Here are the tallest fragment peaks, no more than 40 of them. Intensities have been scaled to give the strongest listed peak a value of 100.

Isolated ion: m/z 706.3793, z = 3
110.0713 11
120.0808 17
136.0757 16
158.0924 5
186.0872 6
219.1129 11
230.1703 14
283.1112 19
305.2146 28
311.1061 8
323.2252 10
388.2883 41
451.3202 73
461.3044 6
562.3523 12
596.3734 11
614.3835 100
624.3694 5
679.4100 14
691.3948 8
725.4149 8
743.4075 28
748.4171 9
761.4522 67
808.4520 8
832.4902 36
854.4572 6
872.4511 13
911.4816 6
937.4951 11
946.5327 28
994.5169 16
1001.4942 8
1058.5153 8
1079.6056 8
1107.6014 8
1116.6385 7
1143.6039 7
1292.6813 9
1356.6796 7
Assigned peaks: {"451.3202": "y1", "614.3835": "y2", "761.4522": "y3", "832.4902": "y4", "946.5327": "y5", "1116.6385": "y7", "311.1061": "b2", "743.4075": "b3", "872.4511": "b4", "1001.4942": "b5", "1058.5153": "b6", "1356.6796": "b9", "596.3734": "y2-H2O", "679.4100": "b3-CH4SO", "808.4520": "b4-CH4SO", "937.4951": "b5-CH4SO", "994.5169": "b6-CH4SO", "1107.6014": "b7-CH4SO", "1292.6813": "b9-CH4SO", "283.1112": "a2", "158.0924": "NA-CO internal", "186.0872": "NA internal", "219.1129": "AF internal", "562.3523": "K[+304.2071]E internal", "691.3948": "K[+304.2071]EE internal", "725.4149": "YK[+304.2071]E internal", "748.4171": "K[+304.2071]EEG internal", "854.4572": "YK[+304.2071]EE internal", "120.0808": "immonium F", "136.0757": "immonium Y", "305.2146": "whole tag"}
Suggested sequence: M[+15.9949]YK[+304.2071]EEGLNAFYK[+304.2071] [0.99]
Calculated monoisotopic mass: 2116.1160 Da | Error: +0.0 ppm | Bonds covered: 10 of 11 | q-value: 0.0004 | From protein: Solute carrier family 25 member 3 (Slc25a3, P16036) | Organism: Rattus norvegicus

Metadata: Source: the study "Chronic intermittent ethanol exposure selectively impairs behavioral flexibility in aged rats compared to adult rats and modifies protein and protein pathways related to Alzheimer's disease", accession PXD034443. Biological source: Rattus norvegicus. Recorded for this sample: material: hippocampus; time: young adult (8 weeks old at start); tmt mix: ethanol gavage and water gavage rats; fraction: 4. The peptides come from proteins digested with trypsin. The data come from Q Exactive HF.